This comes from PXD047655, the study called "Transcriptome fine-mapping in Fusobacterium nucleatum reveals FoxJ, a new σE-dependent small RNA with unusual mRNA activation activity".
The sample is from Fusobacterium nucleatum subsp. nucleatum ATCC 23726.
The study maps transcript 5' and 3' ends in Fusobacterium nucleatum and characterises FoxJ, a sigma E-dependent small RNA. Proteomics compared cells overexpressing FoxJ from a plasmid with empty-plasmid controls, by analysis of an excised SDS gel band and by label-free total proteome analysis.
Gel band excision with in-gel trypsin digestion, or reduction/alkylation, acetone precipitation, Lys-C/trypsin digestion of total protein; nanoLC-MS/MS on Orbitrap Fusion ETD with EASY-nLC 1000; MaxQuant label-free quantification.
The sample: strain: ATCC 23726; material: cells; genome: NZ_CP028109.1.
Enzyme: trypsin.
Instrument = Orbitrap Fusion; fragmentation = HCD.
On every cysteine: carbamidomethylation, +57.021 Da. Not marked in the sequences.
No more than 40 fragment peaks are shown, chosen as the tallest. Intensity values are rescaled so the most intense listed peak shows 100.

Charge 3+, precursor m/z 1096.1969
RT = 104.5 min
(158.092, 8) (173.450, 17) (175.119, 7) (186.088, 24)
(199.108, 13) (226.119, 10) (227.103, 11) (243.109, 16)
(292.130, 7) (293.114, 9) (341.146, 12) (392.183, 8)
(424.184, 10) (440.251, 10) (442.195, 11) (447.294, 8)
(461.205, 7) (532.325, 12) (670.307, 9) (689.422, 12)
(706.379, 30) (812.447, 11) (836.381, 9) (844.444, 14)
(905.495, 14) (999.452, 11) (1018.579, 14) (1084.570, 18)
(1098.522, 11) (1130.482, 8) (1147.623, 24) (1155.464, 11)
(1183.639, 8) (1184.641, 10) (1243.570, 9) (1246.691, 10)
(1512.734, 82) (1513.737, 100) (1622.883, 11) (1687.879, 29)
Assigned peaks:
- y4, 447.29
- y6, 689.42
- y8, 905.50
- y9, 1018.58
- y10, 1147.62
- y11, 1246.69
- y15, 1687.88
- y15++, 844.44
- b2, 186.09
- b3, 243.11
- b10, 1155.46
- y26-H2O++, 1513.74
- a2, 158.09
- internal PE-CO, 199.11
- internal PE, 227.10
- internal YQ, 292.13
- internal YE, 293.11
- internal PEN, 341.15
- internal PENT, 442.20
- internal EISM, 461.21
- internal PENTVE, 670.31
Possible sequences:
- NAGYQYEEAEISMIPENTVEITDLETAKK [90%]
Molecular formula: C142H224N34O53S | Calculated monoisotopic mass: 3285.5599 Da | Intensity explained: 55% | Precursor neutral mass: 3285.569 Da | Order not fixed by the main ion series: N1-A2, Y4-E10, I11-I14, P15-T18, T22-D23, L24-E25, T26-K29